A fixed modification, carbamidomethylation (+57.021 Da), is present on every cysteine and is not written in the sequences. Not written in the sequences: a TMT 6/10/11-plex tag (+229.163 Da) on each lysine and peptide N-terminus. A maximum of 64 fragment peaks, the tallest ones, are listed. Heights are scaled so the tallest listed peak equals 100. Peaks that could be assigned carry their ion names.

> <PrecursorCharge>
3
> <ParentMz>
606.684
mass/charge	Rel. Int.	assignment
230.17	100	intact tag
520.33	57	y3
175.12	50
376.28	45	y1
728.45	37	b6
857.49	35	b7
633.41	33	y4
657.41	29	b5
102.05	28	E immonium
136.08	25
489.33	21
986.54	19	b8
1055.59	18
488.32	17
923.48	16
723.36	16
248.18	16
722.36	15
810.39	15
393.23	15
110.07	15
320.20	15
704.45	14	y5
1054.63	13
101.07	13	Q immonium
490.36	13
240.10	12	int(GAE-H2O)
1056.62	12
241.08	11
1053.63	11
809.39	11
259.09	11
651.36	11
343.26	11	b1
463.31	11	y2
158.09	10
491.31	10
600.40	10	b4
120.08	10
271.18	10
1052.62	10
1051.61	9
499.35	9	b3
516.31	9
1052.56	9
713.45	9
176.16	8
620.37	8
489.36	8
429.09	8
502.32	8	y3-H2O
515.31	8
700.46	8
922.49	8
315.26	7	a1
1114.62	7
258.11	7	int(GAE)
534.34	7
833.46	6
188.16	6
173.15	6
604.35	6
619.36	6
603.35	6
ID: LGVTGAEEQALGSK
Conf.: firm
Not ruled out: none
Intensity explained: 47%; Bonds covered: 12 of 13; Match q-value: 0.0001; Taxon: Rattus norvegicus; Residues whose order the peaks leave open: G2-V3

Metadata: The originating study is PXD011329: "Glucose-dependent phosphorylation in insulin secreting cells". Taxonomy: Rattus norvegicus. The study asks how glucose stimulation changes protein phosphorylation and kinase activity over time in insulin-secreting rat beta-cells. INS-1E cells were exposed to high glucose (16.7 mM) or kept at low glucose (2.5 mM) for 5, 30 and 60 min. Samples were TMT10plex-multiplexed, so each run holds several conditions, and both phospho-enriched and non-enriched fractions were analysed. Recorded for this sample: strain: INS-1E; material: cell lysate; medium: Krebs-Ringer bicarbonate HEPES buffer; multiplexed conditions: high glucose 16.7 mM and low glucose 2.5 mM at 5, 30 and 60 min. Protein cleavage by trypsin. The spectra were recorded on LTQ Orbitrap Elite.